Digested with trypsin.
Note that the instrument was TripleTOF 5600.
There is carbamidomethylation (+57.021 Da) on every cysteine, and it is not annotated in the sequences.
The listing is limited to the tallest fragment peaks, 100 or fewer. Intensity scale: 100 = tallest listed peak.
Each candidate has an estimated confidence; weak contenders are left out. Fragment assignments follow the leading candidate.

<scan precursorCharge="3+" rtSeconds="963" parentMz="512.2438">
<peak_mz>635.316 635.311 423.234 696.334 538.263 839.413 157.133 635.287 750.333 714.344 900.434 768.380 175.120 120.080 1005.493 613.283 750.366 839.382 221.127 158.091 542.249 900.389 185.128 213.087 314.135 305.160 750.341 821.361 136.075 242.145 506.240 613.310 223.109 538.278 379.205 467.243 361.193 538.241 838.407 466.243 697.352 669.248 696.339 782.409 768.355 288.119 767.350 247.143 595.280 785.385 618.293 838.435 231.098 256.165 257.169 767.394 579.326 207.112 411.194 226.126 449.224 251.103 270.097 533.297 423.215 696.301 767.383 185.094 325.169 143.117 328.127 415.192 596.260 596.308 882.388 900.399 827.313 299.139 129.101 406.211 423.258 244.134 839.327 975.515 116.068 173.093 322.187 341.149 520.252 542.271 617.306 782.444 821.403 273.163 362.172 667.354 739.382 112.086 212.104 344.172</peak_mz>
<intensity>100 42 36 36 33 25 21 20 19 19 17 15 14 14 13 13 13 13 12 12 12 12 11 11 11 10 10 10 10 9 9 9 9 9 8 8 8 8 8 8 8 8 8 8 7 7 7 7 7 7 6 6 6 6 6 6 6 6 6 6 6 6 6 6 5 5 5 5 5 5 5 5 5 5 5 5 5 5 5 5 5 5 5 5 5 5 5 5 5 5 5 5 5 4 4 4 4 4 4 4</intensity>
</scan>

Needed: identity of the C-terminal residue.
Arginine (R).

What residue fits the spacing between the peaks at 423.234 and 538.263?
The step is 115.029; aspartate (D) has residue mass 115.027 and matches it.

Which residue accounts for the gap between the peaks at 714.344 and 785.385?
The gap is 71.041, which matches alanine (A), residue mass 71.037.

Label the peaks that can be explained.
y1 at 175.120, y2 at 322.187, y3 at 423.234, y4 at 538.263, y5 at 635.316, y6 at 750.341, y7^2+ at 411.194, b3 at 379.205, b4 at 542.271, b5 at 613.310, b6 at 714.344, b7 at 785.385, b8 at 900.399, y1-NH3 at 158.091, y2-NH3 at 305.160, y3-NH3 at 406.211, y4-H2O at 520.252, y5-H2O at 617.306, y5-NH3 at 618.293, b3-H2O at 361.193, b3-NH3 at 362.172, b5-H2O at 595.280, b5-NH3 at 596.260, b6-H2O at 696.334, b7-H2O at 767.383, b7-NH3 at 768.355, b8-H2O at 882.388, prec-H2O^3+ at 506.240, int(AT) at 173.093, int(DP-CO) at 185.094, int(DP) at 213.087, int(SY-CO) at 223.109, int(ATA) at 244.134, int(SY) at 251.103, int(TAD) at 288.119, int(PDT) at 314.135, Imm-R-NH3 at 112.086, Imm-F at 120.080, Imm-Y at 136.075

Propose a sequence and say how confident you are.
KSYYATADPDTFR - 99%